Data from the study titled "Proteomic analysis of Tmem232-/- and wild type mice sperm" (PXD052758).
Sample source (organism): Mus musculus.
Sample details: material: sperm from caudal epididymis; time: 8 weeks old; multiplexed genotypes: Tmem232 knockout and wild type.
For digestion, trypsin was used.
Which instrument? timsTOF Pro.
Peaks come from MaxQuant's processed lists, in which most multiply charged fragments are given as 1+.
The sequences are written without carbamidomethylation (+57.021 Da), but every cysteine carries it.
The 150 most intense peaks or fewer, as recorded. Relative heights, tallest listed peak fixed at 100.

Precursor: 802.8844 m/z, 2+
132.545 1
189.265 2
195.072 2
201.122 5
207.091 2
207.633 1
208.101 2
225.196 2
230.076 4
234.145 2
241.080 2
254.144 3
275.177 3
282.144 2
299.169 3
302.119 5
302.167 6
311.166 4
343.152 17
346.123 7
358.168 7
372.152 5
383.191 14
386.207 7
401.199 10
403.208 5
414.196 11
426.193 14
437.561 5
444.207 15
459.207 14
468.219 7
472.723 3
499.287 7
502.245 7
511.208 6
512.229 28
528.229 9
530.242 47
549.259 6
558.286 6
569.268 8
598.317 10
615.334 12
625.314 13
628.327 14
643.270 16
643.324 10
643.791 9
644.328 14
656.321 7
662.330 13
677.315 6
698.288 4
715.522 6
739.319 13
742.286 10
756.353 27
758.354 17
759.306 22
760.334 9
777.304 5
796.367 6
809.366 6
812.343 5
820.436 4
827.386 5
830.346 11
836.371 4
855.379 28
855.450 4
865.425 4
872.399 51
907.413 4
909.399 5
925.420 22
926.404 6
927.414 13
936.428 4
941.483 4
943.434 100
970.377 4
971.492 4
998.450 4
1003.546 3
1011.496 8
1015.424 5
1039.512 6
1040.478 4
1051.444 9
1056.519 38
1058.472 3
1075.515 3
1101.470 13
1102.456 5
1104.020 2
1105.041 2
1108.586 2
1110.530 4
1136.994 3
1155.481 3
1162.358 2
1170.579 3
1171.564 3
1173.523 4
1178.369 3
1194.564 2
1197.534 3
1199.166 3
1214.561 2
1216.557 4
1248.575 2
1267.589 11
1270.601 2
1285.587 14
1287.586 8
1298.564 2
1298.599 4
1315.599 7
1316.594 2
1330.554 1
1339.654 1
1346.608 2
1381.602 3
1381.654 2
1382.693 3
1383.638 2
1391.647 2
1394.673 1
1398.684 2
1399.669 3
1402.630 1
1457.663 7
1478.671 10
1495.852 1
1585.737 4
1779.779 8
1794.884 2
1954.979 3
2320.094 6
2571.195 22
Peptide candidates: {"AISEELDNALNDITS": 0.99}
Modifications: none
Elemental formula: C66H109N17O29
Calculated mass: 1603.7577 Da
Precursor mass error: -2.2 ppm
Bonds covered: 10 of 14
Species: Mus musculus
Neutral mass: 1603.754 Da
Annotation: 201.12 is internal IS, 230.08 is internal DN, 299.17 is internal NAL, 302.17 is y3-18, 346.12 is internal SEE, 383.19 is b4-18, 401.20 is b4, 414.20 is internal LDNA, 444.21 is internal NDIT, 459.21 is internal ISEE, 502.25 is a5, 512.23 is b5-18, 530.24 is b5, 549.26 is y5, 615.33 is a6, 625.31 is b6-18, 643.32 is b6, 644.33 is y6-18, 662.33 is y6, 758.35 is b7, 855.38 is b8-17, 872.40 is b8, 925.42 is b9-18, 926.40 is b9-17, 943.43 is b9, 1039.51 is b10-17, 1056.52 is b10, 1075.52 is y10, 1170.58 is b11, 1267.59 is b12-18, 1285.59 is b12, 1315.60 is y12-18, 1316.59 is y12-18+i, 1381.65 is b13-17, 1398.68 is b13, 1402.63 is y13-18